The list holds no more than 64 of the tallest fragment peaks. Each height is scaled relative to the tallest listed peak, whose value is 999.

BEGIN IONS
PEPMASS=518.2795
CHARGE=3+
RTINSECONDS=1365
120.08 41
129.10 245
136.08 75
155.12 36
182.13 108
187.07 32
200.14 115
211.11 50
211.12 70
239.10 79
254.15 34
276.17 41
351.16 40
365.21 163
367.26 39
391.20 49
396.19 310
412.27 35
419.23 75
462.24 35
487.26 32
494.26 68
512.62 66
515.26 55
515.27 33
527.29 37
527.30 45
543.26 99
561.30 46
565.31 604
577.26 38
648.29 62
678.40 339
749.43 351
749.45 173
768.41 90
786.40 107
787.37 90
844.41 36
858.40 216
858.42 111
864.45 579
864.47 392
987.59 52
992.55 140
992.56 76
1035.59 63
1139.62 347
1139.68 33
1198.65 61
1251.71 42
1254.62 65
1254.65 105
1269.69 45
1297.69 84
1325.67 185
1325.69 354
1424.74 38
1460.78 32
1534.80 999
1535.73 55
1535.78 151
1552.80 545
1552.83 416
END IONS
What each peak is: y2+ +YG at 239.10, y4+ +RV at 494.26, y5+ +A at 565.31, y6+ +L at 678.40, y7+ +A at 749.43, y8+ +D at 864.45, y9+ +K at 992.55, y10+ +F at 1139.62, y11+ +D at 1254.65, y12+ +A at 1325.69, y13+ +V at 1424.74, y10-H2O++ at 561.30, b2-NH3+ at 211.11, b4-H2O+ at 396.19, b5-H2O+ at 543.26, b7-H2O+ at 786.40, b7-NH3+ at 787.37, b8-NH3+ at 858.40, b11-NH3+ at 1198.65, b12-NH3+ at 1297.69, b13-NH3+ at 1460.78, a2+ at 200.14, parent+ at 1552.80, int(AD) at 187.07, int(FK) at 276.17, int(DFK) at 391.20, int(RVY) at 419.23, int(ADFK) at 462.24, immonium Y at 136.08
Match: QVADFKDALARVYG
Match confidence: 99%
Modifications: none
Molecular formula: C70H109N19O21
Calculated monoisotopic mass: 1551.8045 Da
Precursor mass error: +7.8 ppm
Intensity explained: 55%
Protein's organism: Homo sapiens
Measured neutral mass: 1551.817 Da

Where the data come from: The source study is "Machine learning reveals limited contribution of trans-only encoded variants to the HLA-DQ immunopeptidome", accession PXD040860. The sample was obtained from Homo sapiens. Sample details: run type: fraction series; strain: IHW09061; material: HLA-homozygous B lymphoblastoid cells; medium: RPMI with 15% fetal bovine serum and sodium pyruvate; extract: HLA-DQ-bound peptides (SPVL3 antibody affinity eluate); fraction: RP-HPLC fraction 22. No protease step here; the peptides were measured undigested. The instrument in this experiment was TripleTOF 5600.